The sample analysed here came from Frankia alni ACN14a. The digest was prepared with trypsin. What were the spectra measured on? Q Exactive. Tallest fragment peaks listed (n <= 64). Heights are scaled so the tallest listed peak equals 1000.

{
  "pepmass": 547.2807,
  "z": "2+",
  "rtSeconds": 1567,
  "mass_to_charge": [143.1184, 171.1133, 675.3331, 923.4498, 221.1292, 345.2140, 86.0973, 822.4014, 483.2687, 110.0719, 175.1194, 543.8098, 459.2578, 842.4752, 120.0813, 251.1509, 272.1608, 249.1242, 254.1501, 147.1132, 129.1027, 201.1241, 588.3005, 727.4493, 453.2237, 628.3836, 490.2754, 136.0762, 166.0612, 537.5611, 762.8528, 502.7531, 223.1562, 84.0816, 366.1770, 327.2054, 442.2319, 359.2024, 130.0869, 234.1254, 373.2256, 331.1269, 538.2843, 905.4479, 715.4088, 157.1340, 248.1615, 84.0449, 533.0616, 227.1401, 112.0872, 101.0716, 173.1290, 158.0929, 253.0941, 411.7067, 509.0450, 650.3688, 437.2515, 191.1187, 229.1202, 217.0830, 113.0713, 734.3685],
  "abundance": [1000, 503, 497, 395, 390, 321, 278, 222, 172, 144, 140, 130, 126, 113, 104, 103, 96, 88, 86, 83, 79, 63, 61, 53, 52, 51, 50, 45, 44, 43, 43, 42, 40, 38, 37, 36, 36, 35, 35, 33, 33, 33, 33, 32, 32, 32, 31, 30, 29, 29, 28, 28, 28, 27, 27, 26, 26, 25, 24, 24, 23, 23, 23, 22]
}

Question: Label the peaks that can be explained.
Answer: [(147.11, "y1 +K"), (248.16, "y2 +T"), (345.21, "y3 +P"), (459.26, "y4 +N"), (588.30, "y5 +E"), (675.33, "y6 +S"), (822.40, "y7 +F"), (411.71, "y7 2+"), (923.45, "y8 +T"), (171.11, "b2 +AV"), (272.16, "b3 +T"), (129.10, "y1-H2O"), (130.09, "y1-NH3"), (327.21, "y3-H2O"), (442.23, "y4-NH3"), (453.22, "y8-H2O 2+"), (502.75, "y9-H2O 2+"), (254.15, "b3-H2O"), (143.12, "a2"), (173.13, "internal VT-CO"), (201.12, "internal VT"), (217.08, "internal SE"), (221.13, "internal TF-CO"), (249.12, "internal TF"), (331.13, "internal SEN"), (84.04, "Imm-E-H2O"), (84.08, "Imm-K-NH3"), (120.08, "Imm-F")]

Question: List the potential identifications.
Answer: AVTFSENPTK - near certain

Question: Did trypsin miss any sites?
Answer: Missed cleavages: none.